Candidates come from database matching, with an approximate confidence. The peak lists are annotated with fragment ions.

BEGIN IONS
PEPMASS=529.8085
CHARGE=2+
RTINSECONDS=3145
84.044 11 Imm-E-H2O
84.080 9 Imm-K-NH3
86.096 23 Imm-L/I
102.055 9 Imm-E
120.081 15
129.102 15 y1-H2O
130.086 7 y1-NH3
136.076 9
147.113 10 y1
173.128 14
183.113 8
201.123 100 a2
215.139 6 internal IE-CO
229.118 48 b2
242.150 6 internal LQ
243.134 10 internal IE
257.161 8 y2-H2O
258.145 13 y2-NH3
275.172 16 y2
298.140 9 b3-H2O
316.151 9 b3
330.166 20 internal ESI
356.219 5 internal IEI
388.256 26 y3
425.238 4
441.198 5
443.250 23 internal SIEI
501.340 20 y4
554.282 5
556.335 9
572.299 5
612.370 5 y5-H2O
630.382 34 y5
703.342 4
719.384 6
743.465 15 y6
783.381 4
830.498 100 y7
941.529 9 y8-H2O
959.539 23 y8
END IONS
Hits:
1. VESIEILQK: 99%
Modified residues: none | Calculated monoisotopic mass: 1057.6019 Da | Error: +0.5 ppm | Share of listed intensity explained: 87% | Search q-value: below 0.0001 | From protein: MAR-binding filament-like protein 1-1 (KIW84_074473, A0A9D4ZZZ5) | Observed mass: 1057.602 Da

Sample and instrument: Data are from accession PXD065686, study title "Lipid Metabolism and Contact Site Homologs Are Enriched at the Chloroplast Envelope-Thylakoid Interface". The biological source of the sample is Lathyrus oleraceus. Sample details: material: chloroplast membrane fraction; extract: sucrose gradient membrane fraction, in-gel tryptic digest. The proteins underwent trypsin digestion. Data were collected on Orbitrap Eclipse.